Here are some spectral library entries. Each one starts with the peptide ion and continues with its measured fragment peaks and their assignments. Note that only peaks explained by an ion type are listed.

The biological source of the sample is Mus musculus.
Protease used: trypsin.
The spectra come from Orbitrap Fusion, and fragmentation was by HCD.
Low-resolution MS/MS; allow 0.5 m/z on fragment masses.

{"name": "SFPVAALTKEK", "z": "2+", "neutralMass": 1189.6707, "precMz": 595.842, "m_z": [129.23, 147.12, 207.04, 235.06, 332.19, 404.18, 430.25, 478.91, 505.29, 552.53, 618.30, 689.42, 690.36, 760.40, 761.41, 859.48, 860.54, 956.57, 957.58], "relInt": [9, 5, 45, 10, 2, 4, 2, 100, 6, 4, 9, 9, 4, 42, 15, 16, 6, 36, 19], "ion": ["y1-H2O", "y1", "a2", "b2", "b3", "y3", "y8(2+)", "y9(2+)", "y4", "y10(2+)", "y5", "y6", "y6 M+1", "y7", "y7 M+1", "y8", "y8 M+1", "y9", "y9 M+1"]}
Match confidence: high

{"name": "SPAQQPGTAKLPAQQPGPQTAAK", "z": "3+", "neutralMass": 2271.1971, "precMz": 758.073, "m_z": [156.95, 185.18, 256.17, 384.17, 495.16, 512.19, 688.37, 769.39, 838.40, 881.15, 945.22, 992.46, 1044.71, 1079.59, 1080.53, 1096.60, 1193.67], "relInt": [100, 3, 5, 8, 2, 9, 2, 15, 4, 39, 4, 4, 4, 3, 1, 1, 8], "ion": ["a2", "b2", "b3", "b4", "b5-NH3", "b5", "b14(2+)", "y8", "b9", "y18(2+)", "y19(2+)", "b20(2+)", "y21(2+)", "b11", "b11 M+1", "y11", "y12"]}
Match confidence: high

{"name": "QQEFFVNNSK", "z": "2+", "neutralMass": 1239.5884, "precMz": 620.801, "m_z": [129.03, 146.99, 229.17, 234.07, 239.09, 240.00, 331.14, 348.07, 369.11, 428.31, 445.09, 462.16, 515.26, 516.19, 561.16, 611.94, 662.34, 708.36, 709.37, 855.42, 856.49, 984.55], "relInt": [72, 34, 19, 26, 26, 55, 20, 21, 63, 24, 18, 53, 20, 31, 55, 100, 23, 56, 31, 50, 20, 25], "ion": ["y1-H2O", "y1", "a2", "y2", "b2-H2O", "b2-NH3", "y3-NH3", "y3", "b3-NH3", "y7(2+)", "y4-NH3", "y4", "b4-H2O", "b4-NH3", "y5", "precursor-H2O(2+)", "b5-H2O", "y6", "y6 M+1", "y7", "y7 M+1", "y8"]}
Match confidence: high